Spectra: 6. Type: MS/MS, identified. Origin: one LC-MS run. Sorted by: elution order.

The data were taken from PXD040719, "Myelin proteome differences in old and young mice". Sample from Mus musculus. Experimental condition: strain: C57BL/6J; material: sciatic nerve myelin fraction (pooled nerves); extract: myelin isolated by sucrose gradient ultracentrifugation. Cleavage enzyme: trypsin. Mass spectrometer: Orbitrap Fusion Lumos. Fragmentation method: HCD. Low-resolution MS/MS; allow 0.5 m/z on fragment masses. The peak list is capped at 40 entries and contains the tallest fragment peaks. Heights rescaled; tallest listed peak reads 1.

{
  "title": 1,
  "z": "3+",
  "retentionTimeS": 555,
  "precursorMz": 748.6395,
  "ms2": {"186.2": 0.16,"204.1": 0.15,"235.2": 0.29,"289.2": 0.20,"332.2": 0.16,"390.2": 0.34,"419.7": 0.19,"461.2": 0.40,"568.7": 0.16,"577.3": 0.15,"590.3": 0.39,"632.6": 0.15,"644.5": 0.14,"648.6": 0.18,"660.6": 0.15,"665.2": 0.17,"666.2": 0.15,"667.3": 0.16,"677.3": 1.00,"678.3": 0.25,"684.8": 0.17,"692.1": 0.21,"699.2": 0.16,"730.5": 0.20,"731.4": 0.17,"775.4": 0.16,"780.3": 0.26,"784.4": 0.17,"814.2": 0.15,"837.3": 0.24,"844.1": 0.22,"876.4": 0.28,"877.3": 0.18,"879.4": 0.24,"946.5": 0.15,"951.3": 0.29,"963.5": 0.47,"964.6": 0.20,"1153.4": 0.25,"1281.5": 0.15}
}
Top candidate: HPDGEEDGNSDQSQASEATGGR [confident]
Annotation: y3 289.2, y4 390.2, y5 461.2, y6 590.3, y7 677.3, y9 876.4, y10 963.5, b2 235.2, b4(2+) 204.1, b6 665.2, b7 780.3, b8 837.3, b9 951.3, b11 1153.4, b11(2+) 577.3, b12 1281.5, b13(2+) 684.8, b15(2+) 784.4, y10-17 946.5, b3-18 332.2, b15-18(2+) 775.4, y7+i 678.3, y9+i 877.3, y10+i 964.6

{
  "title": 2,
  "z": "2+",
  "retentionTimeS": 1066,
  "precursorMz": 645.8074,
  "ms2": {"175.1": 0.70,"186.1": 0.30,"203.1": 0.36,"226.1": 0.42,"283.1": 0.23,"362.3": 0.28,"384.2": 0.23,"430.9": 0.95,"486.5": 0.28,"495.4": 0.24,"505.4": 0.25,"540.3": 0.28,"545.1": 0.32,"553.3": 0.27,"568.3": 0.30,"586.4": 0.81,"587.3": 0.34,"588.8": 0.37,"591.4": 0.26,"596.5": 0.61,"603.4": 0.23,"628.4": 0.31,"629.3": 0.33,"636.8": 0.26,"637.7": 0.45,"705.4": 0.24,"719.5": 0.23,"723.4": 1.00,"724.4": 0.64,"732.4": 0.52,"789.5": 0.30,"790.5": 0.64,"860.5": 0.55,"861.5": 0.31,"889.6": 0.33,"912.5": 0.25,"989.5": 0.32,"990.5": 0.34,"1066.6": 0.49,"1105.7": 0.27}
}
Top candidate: VCVEHHTFYR [confident]
Annotation: y4 586.4, y5 723.4, y5(2+) 362.3, y6 860.5, y6(2+) 430.9, y7 989.5, y7(2+) 495.4, y8(2+) 545.1, y9(2+) 596.5, b2 203.1, b5 568.3, b6 705.4, y7-18(2+) 486.5, a5 540.3, a2 or y1 175.1, parent-18(2+) 636.8, y4+i 587.3, y6+i 861.5

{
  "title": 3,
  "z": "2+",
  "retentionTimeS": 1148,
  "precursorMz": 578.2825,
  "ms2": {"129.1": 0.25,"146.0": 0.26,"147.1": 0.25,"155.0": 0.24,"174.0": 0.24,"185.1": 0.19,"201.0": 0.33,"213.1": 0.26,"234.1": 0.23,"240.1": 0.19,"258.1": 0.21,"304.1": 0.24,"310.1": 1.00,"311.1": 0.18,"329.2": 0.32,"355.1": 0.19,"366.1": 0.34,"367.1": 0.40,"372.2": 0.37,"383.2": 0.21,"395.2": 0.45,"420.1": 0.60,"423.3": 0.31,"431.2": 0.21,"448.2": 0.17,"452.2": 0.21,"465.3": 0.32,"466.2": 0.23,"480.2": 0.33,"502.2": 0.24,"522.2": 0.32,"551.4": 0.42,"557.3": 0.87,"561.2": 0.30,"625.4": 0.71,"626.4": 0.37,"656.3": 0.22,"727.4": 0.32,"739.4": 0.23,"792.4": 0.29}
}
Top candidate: AECLNPAQPGR [fairly confident]
Annotation: y3 329.2, y6 625.4, y7 739.4, b2 201.0, b3 304.1, y6+i 626.4

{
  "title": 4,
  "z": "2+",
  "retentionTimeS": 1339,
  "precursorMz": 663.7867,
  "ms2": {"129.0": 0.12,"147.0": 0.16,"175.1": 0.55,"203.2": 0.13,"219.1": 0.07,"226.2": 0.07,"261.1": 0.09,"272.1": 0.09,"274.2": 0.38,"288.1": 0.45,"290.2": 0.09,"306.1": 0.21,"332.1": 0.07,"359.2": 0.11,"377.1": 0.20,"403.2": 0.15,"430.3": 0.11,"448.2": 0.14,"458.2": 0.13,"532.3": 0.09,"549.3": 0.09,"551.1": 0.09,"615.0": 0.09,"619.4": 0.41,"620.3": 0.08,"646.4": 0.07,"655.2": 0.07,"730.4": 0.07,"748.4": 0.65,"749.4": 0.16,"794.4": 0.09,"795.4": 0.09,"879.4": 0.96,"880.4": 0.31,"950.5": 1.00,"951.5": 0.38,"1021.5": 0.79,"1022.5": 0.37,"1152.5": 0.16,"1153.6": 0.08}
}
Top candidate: SSMAAMESEEVR [confident]
Annotation: y2 274.2, y3 403.2, y4 532.3, y5 619.4, y6 748.4, y7 879.4, y8 950.5, y9 1021.5, b3 306.1, b4 377.1, b5 448.2, y6-18 730.4, b3-18 288.1, b4-18 359.2, b5-18 430.3, a2 147.0, b2 or y1 175.1, y10 or b11 1152.5, y6+i 749.4, y7+i 880.4, y8+i 951.5, y9+i 1022.5

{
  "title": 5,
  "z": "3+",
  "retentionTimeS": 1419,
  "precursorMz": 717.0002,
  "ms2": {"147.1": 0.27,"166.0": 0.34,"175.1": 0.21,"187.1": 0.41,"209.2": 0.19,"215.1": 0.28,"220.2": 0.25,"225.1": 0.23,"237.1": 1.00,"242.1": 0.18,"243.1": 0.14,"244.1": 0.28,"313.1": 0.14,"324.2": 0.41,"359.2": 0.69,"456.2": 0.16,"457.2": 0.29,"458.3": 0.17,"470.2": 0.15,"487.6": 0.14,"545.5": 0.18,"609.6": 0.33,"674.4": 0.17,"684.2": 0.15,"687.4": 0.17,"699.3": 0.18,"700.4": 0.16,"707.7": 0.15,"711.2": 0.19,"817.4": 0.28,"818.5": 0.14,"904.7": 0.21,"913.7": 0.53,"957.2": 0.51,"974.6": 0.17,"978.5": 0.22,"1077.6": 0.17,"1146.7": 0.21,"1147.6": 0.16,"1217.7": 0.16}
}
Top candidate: VHSPSGAVEECHVSELEPDK [fairly confident]
Annotation: y1 147.1, y3 359.2, y7 817.4, y12(2+) 707.7, y17(2+) 913.7, y17(3+) 609.6, y18(2+) 957.2, y19(3+) 684.2, b2 237.1, b3 324.2, y2-18 244.1, y4-18 470.2, a2 209.2, parent-18(3+) 711.2, y7+i 818.5

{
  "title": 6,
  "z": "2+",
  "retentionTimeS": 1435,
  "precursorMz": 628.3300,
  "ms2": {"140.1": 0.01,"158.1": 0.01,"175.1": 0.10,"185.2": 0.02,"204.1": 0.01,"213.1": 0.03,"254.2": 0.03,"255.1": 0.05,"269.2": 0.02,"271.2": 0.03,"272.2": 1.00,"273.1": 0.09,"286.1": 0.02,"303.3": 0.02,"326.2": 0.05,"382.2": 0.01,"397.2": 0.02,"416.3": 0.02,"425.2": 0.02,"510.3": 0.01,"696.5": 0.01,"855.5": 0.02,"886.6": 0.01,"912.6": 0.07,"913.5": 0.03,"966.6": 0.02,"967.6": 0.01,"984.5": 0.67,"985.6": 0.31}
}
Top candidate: ERIQWVGDPR [fairly confident]
Annotation: y1 175.1, y2 272.2, b2 286.1, b8 984.5, y2-18 254.2, y2-17 255.1, b2-17 269.2, b8+i 985.6